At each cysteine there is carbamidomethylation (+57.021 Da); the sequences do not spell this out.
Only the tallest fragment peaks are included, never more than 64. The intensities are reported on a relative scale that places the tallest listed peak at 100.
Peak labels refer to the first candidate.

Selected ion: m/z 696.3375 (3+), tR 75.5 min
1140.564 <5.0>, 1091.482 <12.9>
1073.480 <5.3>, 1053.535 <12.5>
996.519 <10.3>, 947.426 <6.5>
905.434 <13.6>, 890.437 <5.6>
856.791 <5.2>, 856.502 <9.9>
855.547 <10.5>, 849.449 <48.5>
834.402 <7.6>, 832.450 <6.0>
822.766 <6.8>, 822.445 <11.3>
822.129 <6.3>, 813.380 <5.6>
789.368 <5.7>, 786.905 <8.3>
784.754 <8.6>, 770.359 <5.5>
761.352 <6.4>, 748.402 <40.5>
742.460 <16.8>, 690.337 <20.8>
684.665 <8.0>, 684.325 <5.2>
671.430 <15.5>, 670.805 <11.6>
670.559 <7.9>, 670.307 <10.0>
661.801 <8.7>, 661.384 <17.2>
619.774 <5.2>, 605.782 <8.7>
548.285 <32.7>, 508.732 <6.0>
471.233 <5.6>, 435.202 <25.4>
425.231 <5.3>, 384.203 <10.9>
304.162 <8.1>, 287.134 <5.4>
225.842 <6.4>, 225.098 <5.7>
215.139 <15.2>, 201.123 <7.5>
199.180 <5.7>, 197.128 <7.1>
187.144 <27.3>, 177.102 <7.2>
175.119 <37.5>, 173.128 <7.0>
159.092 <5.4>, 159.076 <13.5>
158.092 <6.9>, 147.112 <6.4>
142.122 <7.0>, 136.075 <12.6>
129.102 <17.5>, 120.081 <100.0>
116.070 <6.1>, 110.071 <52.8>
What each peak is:
175.119  y1
304.162  y2
435.202  y3
548.285  y4
748.402  y6
849.449  y7
425.231  y7++
996.519  y8
1053.535  y9
1140.564  y10
384.203  b3
471.233  b4
789.368  b8
947.426  b10
1091.482  b12
619.774  b13++
670.307  b14++
770.359  b16++
158.092  y1-NH3
287.134  y2-NH3
508.732  b11-H2O++
1073.480  b12-H2O
761.352  b16-H2O++
690.337  prec-H2O+++
159.076  internal GT
173.128  internal SL-CO
201.123  internal SL
225.098  internal HS
110.071  immonium H
120.081  immonium F
670.805  b14++ isotope
Proposed peptide: VFHSFGGGTGSGFTSLLMER
Est. probability: 0.99
Chemical formula: C93H139N25O28S; Precursor error: -1.7 ppm; Bonds covered: 12 of 19; Precursor neutral mass: 2085.991 Da; Specificity: one end was not made by the enzyme; Stretches of unproven order: V1-H3, F5-G8, T9-G10, S15-L16

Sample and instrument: Material from Homo sapiens was analysed. Conditions of this sample: strain: Expi293F; material: purified recombinant PBAF complex bound to acetylated nucleosome; treatment: DSS cross-linking with ADP-BeF3. The proteins were cleaved with trypsin. The measurements used Q Exactive as the mass spectrometer and HCD for fragmentation.